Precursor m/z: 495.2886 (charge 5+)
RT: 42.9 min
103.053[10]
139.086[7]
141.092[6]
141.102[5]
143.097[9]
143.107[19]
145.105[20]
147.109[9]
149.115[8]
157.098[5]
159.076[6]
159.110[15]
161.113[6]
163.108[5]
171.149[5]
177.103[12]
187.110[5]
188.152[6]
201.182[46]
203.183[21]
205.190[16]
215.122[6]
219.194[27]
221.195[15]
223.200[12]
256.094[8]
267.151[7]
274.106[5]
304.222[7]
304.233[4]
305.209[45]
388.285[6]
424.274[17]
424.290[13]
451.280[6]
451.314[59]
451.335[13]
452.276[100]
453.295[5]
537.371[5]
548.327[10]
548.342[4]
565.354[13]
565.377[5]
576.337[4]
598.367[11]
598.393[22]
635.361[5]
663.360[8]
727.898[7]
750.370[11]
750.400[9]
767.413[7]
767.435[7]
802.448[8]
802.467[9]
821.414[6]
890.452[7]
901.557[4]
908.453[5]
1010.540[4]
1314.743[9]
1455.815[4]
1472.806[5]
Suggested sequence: [+304.2054]-FISDK[+304.2054]DASVVGFFK[+304.2054], probability 0.99
Modified residues: an iTRAQ 8-plex tag on the N-terminus, an iTRAQ 8-plex tag on K5 and an iTRAQ 8-plex tag on K14
Formula: C95[13C]21H182N25[15N]3O30
Mass error: -5.1 ppm
Protein: Protein disulfide-isomerase (PDIA3, A0ABI8ACP4)
Protein positions: 148-161
Organism: Felis catus
Precursor neutral mass: 2471.407 Da
Labelled peaks: [(452.276, "b1"), (451.314, "y1"), (305.209, "tag ion"), (598.393, "y2"), (565.354, "b2"), (424.290, "a1"), (1314.743, "b6"), (802.467, "y4"), (663.360, "internal-DK[+304.2054]D"), (767.435, "b4"), (727.898, "b8-18(2+)"), (451.280, "y5(2+)"), (537.371, "a2"), (635.361, "internal-SDK[+304.2054]"), (1472.806, "b8"), (1455.815, "b8-17"), (901.557, "y5")]

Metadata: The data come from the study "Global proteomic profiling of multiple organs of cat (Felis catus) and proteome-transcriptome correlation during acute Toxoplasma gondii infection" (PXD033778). Sample organism: Felis catus. Conditions of this sample: time: 7 days post-infection. The proteins were cleaved with trypsin. Acquired on TripleTOF 5600.